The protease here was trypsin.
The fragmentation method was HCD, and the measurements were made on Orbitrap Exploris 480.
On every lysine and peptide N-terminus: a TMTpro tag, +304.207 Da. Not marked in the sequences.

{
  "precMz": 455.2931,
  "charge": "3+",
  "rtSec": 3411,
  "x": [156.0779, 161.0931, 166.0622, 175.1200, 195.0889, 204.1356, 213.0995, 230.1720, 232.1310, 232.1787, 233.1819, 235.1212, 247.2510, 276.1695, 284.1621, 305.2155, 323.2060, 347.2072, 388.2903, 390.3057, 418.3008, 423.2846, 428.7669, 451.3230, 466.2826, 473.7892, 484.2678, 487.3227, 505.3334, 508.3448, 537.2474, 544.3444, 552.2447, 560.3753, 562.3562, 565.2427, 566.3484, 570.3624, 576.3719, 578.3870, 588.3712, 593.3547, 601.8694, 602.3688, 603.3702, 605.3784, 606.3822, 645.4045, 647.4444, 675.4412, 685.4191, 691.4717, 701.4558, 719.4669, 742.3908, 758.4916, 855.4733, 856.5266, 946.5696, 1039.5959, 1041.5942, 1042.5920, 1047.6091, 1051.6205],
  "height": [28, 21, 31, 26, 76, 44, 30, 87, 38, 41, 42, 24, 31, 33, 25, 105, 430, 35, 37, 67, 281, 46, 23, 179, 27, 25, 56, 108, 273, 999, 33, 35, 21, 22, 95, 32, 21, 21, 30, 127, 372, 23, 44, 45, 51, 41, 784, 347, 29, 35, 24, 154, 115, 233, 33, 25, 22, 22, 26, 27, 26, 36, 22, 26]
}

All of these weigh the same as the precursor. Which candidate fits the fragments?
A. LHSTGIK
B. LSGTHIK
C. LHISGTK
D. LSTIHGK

(D)

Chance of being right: 99%
Assigned peaks: 451.3230 -> y_1 +K; 508.3448 -> y_2 +G; 645.4045 -> y_3 +H; 323.2060 -> y_3^2; 758.4916 -> y_4 +I; 946.5696 -> y_6 +ST; 473.7892 -> y_6^2; 418.3008 -> b_1 +L; 505.3334 -> b_2 +S; 606.3822 -> b_3 +T; 719.4669 -> b_4 +I; 856.5266 -> b_5 +H; 428.7669 -> b_5^2; 487.3227 -> b_2-18; 588.3712 -> b_3-18; 701.4558 -> b_4-18; 390.3057 -> a_1; 578.3870 -> a_3; 691.4717 -> a_4; 195.0889 -> internal HG; 305.2155 -> intact tag